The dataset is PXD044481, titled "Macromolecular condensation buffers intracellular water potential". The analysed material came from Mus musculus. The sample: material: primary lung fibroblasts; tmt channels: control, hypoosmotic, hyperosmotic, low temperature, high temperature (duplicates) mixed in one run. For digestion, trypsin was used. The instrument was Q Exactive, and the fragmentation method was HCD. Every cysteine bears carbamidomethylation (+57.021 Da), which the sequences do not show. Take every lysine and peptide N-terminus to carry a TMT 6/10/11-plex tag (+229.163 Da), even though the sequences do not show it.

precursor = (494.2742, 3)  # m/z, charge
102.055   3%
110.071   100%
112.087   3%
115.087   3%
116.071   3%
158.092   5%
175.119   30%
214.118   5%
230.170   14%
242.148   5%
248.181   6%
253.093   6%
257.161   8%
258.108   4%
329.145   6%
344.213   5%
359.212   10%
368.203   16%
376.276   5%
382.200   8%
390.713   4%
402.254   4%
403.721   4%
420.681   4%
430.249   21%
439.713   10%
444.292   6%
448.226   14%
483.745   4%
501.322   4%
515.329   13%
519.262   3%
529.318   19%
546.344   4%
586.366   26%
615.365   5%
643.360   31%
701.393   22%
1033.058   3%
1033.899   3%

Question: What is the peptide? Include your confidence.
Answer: EAVNHDAAAVVR, confident

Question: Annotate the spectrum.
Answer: immonium E = 102.055, immonium H = 110.071, immonium R-NH3 = 112.087, y1-NH3 = 158.092, y1 = 175.119, int VN = 214.118, tag ion = 230.170, int AAV = 242.148, int HD = 253.093, y2-NH3 = 257.161, int DAA = 258.108, int DAAA = 329.145, b1 = 359.212, b5-NH3 2+ = 382.200, b5 2+ = 390.713, a2 = 402.254, b2 = 430.249, b6-NH3 2+ = 439.713, y4 = 444.292, b6 2+ = 448.226, b7 2+ = 483.745, a3 = 501.322, y5 = 515.329, b8 2+ = 519.262, b3 = 529.318, y6 = 586.366, a4 = 615.365, b4 = 643.360, y7 = 701.393